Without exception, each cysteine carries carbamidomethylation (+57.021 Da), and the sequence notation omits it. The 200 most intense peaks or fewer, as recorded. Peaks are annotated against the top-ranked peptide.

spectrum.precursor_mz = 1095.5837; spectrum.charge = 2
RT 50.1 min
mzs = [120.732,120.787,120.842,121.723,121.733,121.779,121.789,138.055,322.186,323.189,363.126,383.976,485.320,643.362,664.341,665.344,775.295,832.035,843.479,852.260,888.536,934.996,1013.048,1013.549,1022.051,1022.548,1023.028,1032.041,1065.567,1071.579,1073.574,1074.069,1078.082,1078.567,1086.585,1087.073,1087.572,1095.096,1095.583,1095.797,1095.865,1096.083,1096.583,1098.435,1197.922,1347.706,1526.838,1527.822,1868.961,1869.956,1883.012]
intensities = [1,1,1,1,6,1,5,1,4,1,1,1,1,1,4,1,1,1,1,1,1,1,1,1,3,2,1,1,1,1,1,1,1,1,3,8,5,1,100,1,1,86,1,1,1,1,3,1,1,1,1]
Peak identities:
y(2) 322.186
y(5) 664.341
y(11) 1347.706
b(4) 485.320
b(13) 1526.838
b(16) 2+ 934.996
b(17) 2+ 1013.048
y(17)-NH3 2+ 1023.028
precursor-H2O 2+ 1086.585
precursor-NH3 2+ 1087.073
precursor 2+ 1095.583
y(2) M+1 323.189
y(5) M+1 665.344
b(17) 2+ M+1 1013.549
precursor-NH3 2+ M+1 1087.572
precursor 2+ M+1 1096.083
precursor 2+ M+2 1096.583
Candidate: KSIRTQEKAQLQDLNDRF
How sure: probable
Other contenders: n/a
Formula: C93H156N30O31
Monoisotopic mass: 2189.1553 Da
Mass error: -1.1 ppm
Explained intensity: 86%
Bond coverage: 5 of 17
Protein match: Neurofilament light polypeptide (NEFL, P07196)
Location: 84-101
Measured neutral mass: 2189.153 Da
Residues whose order the peaks leave open: K1-R4, T5-E7, K8-D13, L14-D16

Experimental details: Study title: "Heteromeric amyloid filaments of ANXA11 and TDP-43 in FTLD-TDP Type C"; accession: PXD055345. This one is from Homo sapiens. Recorded for this sample: material: prefrontal cortex, sarkosyl-insoluble filament extract; clinical group: FTLD-TDP type C; extract: sarkosyl-insoluble, chymotrypsin digest; fraction: 4. The digesting enzyme was chymotrypsin. Data were collected with HCD fragmentation on Q Exactive Plus.